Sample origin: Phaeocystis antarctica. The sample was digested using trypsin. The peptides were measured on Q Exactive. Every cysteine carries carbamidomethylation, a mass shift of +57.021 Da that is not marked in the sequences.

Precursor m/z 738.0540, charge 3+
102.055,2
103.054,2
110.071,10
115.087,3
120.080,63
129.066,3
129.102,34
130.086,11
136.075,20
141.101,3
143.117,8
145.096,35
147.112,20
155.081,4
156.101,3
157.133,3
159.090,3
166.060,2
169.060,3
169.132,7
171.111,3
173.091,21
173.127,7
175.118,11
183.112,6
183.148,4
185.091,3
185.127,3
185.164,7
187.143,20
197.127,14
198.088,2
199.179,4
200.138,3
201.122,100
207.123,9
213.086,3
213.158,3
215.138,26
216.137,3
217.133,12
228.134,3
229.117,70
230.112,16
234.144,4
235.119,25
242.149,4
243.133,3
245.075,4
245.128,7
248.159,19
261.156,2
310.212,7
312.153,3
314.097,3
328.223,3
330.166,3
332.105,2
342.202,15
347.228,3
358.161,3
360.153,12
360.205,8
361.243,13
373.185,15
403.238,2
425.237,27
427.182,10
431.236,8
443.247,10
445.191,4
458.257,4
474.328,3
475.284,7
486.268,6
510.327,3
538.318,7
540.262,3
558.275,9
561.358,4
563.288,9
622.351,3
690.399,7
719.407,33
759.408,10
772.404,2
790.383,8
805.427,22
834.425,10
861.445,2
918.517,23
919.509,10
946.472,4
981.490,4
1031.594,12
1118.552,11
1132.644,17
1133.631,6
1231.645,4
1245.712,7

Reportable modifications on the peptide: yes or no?
Modifications to report: none.

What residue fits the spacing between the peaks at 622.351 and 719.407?
The match is proline (P): gap 97.056, residue mass 97.053.

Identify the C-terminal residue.
The residue is lysine (K).

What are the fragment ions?
147.112 = y1 +K, 234.144 = y2 +S, 347.228 = y3 +L, 475.284 = y4 +Q, 622.351 = y5 +F, 719.407 = y6 +P, 360.205 = y6²⁺, 834.425 = y7 +D, 981.490 = y8 +F, 173.091 = b2 +TA, 230.112 = b3 +G, 563.288 = b6 +VPH, 759.408 = b8 +PV, 1118.552 = b11 +PFD, 1231.645 = b12 +L, 129.102 = y1-H2O, 130.086 = y1-NH3, 216.137 = y2-H2O, 458.257 = y4-NH3, 155.081 = b2-H2O, 145.096 = a2, 228.134 = int(AGV), 360.153 = int(PFD), 373.185 = int(PFQ), 431.236 = int(VPHP), 486.268 = int(PFQL), 110.071 = Imm-H, 120.080 = Imm-F

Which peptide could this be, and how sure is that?
#1 TAGVPHPVPFDLFDPFQLSK (prob. 99%)
Apparently also in the isolation window: DILTLLDESLITK/2 at m/z 737.42, with 229.117 = b2, 248.159 = y2, 342.202 = b3, 361.243 = y3, 443.247 = b4, 474.328 = y4, 561.358 = y5, 690.399 = y6, 805.427 = y7, 1031.594 = y9, 1132.644 = y10